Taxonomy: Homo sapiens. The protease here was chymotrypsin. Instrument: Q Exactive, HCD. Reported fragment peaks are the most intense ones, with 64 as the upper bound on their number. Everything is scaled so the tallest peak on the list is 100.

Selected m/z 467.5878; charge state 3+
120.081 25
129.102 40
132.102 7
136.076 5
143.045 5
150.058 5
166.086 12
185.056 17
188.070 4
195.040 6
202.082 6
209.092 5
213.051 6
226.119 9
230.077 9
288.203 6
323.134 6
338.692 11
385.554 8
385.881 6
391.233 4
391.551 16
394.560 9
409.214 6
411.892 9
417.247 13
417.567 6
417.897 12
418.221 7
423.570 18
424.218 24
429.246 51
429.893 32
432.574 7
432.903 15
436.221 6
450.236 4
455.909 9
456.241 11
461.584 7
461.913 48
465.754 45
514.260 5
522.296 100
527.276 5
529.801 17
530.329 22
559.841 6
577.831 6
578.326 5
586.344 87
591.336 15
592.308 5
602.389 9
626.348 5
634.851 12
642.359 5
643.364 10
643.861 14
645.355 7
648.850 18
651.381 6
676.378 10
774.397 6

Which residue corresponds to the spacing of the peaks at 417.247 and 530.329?
A difference of 113.082 is observed; it matches leucine or isoleucine (L/I), residue mass 113.084.

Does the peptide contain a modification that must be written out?
No, none to report.

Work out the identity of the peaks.
* 132.10 = y1
* 288.20 = y2
* 417.25 = y3
* 530.33 = y4
* 645.36 = y5
* 774.40 = y6
* 465.75 = y7^2
* 522.30 = y8^2
* 586.34 = y9^2
* 391.23 = y9^3
* 643.36 = y10^2
* 429.25 = y10^3
* 230.08 = b2
* 436.22 = b7^2
* 577.83 = y9-NH3^2
* 634.85 = y10-NH3^2
* 213.05 = b2-NH3
* 202.08 = a2
* 461.58 = prec-H2O^3
* 461.91 = prec-NH3^3
* 514.26 = internal-LRED
* 643.86 = y10^2 13C

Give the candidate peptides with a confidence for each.
DNKLREDLERL
Conf.: very high, 99%